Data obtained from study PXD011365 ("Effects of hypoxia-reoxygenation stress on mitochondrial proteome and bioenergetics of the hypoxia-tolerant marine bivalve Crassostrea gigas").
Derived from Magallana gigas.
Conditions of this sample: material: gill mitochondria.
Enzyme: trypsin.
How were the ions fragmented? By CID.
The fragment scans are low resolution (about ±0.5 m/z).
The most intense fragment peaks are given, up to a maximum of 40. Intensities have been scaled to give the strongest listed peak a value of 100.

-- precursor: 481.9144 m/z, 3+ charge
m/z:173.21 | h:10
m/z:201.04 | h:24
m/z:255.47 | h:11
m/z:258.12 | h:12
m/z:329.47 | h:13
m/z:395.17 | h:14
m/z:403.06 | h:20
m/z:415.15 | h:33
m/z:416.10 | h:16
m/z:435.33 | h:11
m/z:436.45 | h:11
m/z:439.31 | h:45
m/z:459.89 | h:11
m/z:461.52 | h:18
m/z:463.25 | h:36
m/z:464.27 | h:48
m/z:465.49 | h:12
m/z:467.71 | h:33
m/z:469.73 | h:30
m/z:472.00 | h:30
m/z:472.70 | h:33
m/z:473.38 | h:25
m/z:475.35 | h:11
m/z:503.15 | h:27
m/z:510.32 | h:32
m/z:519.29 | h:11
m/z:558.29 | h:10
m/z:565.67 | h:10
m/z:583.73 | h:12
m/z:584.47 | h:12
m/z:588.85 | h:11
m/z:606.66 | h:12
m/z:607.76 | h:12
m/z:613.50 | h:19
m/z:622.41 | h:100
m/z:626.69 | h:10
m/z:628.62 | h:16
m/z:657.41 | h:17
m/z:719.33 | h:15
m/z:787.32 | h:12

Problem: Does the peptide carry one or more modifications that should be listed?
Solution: None to report.

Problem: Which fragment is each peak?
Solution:
439.31 y3
510.32 y4
657.41 y5
329.47 y5²⁺
403.06 y6²⁺
622.41 y11²⁺
201.04 b2
787.32 b8
467.71 b9²⁺
258.12 y2-H2O
173.21 a2

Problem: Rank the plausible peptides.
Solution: TVPVAGDFFAYTR (99%)

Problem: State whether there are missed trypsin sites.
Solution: Missed sites: 0.